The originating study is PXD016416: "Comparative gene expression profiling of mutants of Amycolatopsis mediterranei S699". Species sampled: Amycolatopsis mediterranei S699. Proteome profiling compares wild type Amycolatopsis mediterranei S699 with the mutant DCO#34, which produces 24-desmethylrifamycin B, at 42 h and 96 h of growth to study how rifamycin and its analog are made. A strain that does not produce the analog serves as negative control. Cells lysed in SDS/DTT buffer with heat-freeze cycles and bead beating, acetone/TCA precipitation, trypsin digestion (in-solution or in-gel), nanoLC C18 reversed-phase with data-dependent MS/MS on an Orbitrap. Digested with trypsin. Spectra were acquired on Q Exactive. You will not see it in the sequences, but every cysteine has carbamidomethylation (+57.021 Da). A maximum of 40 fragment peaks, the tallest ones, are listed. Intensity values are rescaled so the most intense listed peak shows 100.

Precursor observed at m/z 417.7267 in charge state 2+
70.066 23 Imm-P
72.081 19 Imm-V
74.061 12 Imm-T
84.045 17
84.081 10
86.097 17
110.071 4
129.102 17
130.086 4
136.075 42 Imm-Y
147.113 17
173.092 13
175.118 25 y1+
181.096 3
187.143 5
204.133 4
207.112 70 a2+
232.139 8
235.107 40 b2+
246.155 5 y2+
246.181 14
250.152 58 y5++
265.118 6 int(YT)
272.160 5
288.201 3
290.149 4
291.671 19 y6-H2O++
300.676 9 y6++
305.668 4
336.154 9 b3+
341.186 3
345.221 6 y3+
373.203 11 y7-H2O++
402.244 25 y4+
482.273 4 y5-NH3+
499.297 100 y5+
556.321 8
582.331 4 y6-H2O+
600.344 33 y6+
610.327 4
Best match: AYTPGVAR, 99%
Modified residues: none
Molecular formula: C37H59N11O11
Calculated mass: 833.4396 Da
Error: -0.8 ppm
Share of listed intensity explained: 76%
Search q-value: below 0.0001
Protein: Malic enzyme (RAM_43745, A0A9R0UDR4)
Neutral mass: 833.439 Da
Stretches of unproven order: A1-Y2